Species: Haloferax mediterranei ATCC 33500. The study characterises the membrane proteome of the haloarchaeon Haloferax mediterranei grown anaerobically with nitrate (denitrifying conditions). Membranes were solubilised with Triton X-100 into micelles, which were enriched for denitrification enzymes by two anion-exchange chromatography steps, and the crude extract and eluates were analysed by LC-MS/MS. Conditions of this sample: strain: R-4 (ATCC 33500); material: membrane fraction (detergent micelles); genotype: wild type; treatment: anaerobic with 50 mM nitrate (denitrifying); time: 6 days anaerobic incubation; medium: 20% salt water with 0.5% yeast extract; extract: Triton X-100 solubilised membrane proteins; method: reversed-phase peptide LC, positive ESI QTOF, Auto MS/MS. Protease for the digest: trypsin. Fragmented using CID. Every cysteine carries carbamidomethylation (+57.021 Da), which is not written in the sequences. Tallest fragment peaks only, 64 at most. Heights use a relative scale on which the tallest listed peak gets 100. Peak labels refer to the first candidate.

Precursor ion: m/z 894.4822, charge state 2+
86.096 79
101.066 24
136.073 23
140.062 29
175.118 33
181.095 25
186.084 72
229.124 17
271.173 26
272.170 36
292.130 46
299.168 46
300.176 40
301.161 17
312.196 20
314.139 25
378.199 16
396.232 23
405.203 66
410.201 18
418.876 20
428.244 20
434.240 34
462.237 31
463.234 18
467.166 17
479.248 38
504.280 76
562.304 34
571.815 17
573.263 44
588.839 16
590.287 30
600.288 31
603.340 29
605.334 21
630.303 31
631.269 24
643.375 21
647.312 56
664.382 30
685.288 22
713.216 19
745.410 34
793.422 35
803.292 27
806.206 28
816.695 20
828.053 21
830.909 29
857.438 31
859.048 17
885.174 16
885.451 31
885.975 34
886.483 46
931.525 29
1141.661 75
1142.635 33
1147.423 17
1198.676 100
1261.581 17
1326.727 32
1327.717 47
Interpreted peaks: 1198.676 is y11+ | 86.096 is L/I immonium | 504.280 is y4+ | 1141.661 is y10+ | 186.084 is b3+ | 405.203 is y3+ | 647.312 is b7+ | 299.168 is b4+ | 886.483 is prec-NH3++ 13C | 292.130 is int YQ | 573.263 is b6-NH3+ | 793.422 is y14-NH3++ | 885.975 is prec-NH3++ | 745.410 is y13++ | 434.240 is a5+ | 175.118 is y1+ | 1326.727 is y12+ | 857.438 is b9+ | 462.237 is b5+ | 590.287 is b6+ | 931.525 is y8+ | 603.340 is y5+ | 271.173 is a4+
Peptide matches:
* AGGLYQGPITNLVVTER (99%)
Elemental formula: C79H130N22O25; Theoretical neutral mass: 1786.9577 Da; Explained intensity: 52%; Bonds covered: 10 of 16; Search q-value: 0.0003; Measured neutral mass: 1786.950 Da